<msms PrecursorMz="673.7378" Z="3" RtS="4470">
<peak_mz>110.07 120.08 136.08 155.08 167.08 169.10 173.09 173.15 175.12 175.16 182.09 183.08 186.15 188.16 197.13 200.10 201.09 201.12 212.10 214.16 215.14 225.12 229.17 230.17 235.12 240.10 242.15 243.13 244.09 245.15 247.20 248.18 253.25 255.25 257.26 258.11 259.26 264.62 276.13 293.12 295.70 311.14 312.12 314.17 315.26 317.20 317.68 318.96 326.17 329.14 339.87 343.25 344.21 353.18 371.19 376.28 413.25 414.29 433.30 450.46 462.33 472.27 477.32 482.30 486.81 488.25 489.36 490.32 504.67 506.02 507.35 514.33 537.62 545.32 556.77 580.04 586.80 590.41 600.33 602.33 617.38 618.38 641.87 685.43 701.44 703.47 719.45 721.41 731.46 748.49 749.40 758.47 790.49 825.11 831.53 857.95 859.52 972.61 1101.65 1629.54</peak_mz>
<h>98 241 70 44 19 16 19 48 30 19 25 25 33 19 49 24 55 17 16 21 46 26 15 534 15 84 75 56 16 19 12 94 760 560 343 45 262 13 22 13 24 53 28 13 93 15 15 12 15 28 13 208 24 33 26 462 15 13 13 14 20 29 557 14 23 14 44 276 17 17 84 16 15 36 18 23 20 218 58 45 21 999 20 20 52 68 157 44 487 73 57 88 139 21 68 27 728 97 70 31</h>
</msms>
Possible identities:
#1 [TMT6plex]-IFQLQIEQAELTK[TMT6plex] (very high, 99%)
Modified residues: a TMT 6/10/11-plex tag on the N-terminus and a TMT 6/10/11-plex tag on K13; Calculated mass: 2018.1818 Da; Precursor neutral mass: 2018.192 Da; Order not shown by the fragments: none
Explained peaks: {"b3": 618.38, "b5": 859.52, "y2": 477.32, "cleaved tag": 230.17, "b4": 731.46, "y1": 376.28, "b2": 490.32, "Imm-F": 120.08, "y3": 590.41, "b1": 343.25, "y4": 719.45, "y5": 790.49, "b6": 972.61, "a1": 315.26, "int EQ-H2O": 240.10, "int QL": 242.15, "b7": 1101.65, "a5": 831.53, "a4": 703.47, "int IE": 243.13, "int AE": 201.09, "int EQA-H2O": 311.14, "y4-H2O": 701.44, "int LT-H2O": 197.13, "int LT": 215.14, "int EQ": 258.11, "int QIE-H2O": 353.18, "int EQA": 329.14, "int QIE": 371.19, "int IE-H2O": 225.12, "int AE-H2O": 183.08, "int QA": 200.10, "int FQ": 276.13, "int QL-CO": 214.16, "a2": 462.33, "int AE-CO": 173.09, "int AEL": 314.17}

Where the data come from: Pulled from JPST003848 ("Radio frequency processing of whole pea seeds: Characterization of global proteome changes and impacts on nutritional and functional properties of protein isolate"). In terms of species, the sample is from Lathyrus oleraceus subsp. oleraceus. Experimental condition: material: seed protein isolate. The peptides come from proteins digested with trypsin. The instrument was Q Exactive.